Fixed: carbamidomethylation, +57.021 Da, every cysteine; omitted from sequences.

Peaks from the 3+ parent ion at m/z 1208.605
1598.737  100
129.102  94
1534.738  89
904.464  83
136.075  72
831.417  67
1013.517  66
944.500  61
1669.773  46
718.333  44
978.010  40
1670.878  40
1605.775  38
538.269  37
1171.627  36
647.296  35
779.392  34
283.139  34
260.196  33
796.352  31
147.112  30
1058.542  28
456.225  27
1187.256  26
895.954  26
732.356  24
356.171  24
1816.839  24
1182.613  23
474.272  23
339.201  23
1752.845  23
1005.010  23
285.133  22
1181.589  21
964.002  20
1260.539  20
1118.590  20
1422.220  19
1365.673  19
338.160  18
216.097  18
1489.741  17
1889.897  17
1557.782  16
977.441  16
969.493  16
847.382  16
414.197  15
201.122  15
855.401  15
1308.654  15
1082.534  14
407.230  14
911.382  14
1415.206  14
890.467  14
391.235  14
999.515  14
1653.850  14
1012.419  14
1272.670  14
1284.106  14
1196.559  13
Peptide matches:
1. KSSQSEALLNITNNGIHFAPLQTFTDEEM[Oxidation]MIK	tentative
2. KSSQSEALLNITNNGIHFAPLQTFTDEEMM[Oxidation]IK	tentative
Protein: Short/branched chain specific acyl-CoA dehydrogenase, mitochondrial (ACADSB, P45954) | Residues: 34-65 | Precursor neutral mass: 3622.793 Da
Ion assignments for the leading candidate: 1598.737 y13, 129.102 y1-H2O, 1534.738 b28-H2O++, 904.464 b17++, 831.417 b8, 1013.517 b19++, 944.500 b9, 1669.773 y14, 718.333 b7, 1605.775 y14-CH4SO, 538.269 y4, 1171.627 b11, 647.296 b6, 779.392 b15++, 260.196 y2, 796.352 y6, 147.112 y1, 1058.542 b10, 1187.256 parent-CH4SO+++, 895.954 b17-NH3++, 732.356 y6-CH4SO, 356.171 internal-HFA, 1816.839 y15, 1182.613 b22++, 474.272 y4-CH4SO, 339.201 internal-PLQ, 1752.845 y15-CH4SO, 1005.010 b19-NH3++, 285.133 internal-HF, 1260.539 y10, 1118.590 b21++, 216.097 internal-SQ, 1889.897 y16-CH4SO, 1557.782 b15, 969.493 b18-NH3++, 847.382 y7-CH4SO, 414.197 b4-NH3, 911.382 y7, 391.235 y3, 1653.850 b16-NH3, 1012.419 y8, 1272.670 b12

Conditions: The sample was sourced from Homo sapiens. Sample details: clinical group: histologically normal; time: fetal; material: liver; extract: basic reversed-phase peptide fractionation; method: basic reversed-phase fractionation, LTQ Orbitrap Elite; fraction: 01. The experiment used HCD for fragmentation.